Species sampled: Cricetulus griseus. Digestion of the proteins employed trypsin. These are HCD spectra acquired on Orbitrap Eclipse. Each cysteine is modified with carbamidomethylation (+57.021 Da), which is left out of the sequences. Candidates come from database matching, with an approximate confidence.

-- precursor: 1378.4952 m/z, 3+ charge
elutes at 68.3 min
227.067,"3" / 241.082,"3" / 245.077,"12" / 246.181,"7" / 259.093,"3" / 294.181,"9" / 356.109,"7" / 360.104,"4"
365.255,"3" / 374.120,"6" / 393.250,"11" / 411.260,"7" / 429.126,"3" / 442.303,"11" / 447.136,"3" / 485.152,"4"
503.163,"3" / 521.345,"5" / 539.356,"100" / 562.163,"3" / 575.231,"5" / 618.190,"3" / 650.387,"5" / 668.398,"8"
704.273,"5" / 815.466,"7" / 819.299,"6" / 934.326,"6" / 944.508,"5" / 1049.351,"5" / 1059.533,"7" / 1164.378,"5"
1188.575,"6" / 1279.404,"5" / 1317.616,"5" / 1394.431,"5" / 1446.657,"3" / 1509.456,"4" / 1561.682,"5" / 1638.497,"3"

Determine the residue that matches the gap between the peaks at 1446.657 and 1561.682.
Observed 115.025, residue mass 115.027, matched to aspartate (D).

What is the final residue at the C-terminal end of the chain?
Lysine, written K.

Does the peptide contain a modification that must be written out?
No modifications to list.

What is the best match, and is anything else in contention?
KEDSDEDDDDDDDEDDSDEDEEDEEEDEFEPPVVK
How sure: high

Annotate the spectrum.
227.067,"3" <internal ED-H2O> / 241.082,"3" <internal EE-H2O> / 245.077,"12" <internal ED> / 246.181,"7" <y2> / 259.093,"3" <internal EE> / 294.181,"9" <internal PPV> / 356.109,"7" <internal EDE-H2O> / 360.104,"4" <internal DED>
365.255,"3" <?> / 374.120,"6" <internal EDE> / 393.250,"11" <internal PPVV> / 411.260,"7" <?> / 429.126,"3" <?> / 442.303,"11" <y4> / 447.136,"3" <internal EDSD> / 485.152,"4" <?>
503.163,"3" <internal EDEE> / 521.345,"5" <?> / 539.356,"100" <y5> / 562.163,"3" <?> / 575.231,"5" <b5> / 618.190,"3" <?> / 650.387,"5" <y6-H2O> / 668.398,"8" <y6>
704.273,"5" <b6> / 815.466,"7" <y7> / 819.299,"6" <b7> / 934.326,"6" <b8> / 944.508,"5" <y8> / 1049.351,"5" <b9> / 1059.533,"7" <y9> / 1164.378,"5" <b10>
1188.575,"6" <y10> / 1279.404,"5" <b11> / 1317.616,"5" <y11> / 1394.431,"5" <b12> / 1446.657,"3" <y12> / 1509.456,"4" <b13> / 1561.682,"5" <y13> / 1638.497,"3" <b14>

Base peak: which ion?
The ion at m/z 539.356 is y5, corresponding to the last 5 residues (PPVVK), charge 1+.

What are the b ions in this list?
b5, b6, b7, b8, b9, b10, b11, b12, b13 and b14.

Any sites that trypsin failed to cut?
The enzyme failed to cut after K1, giving a count of 1.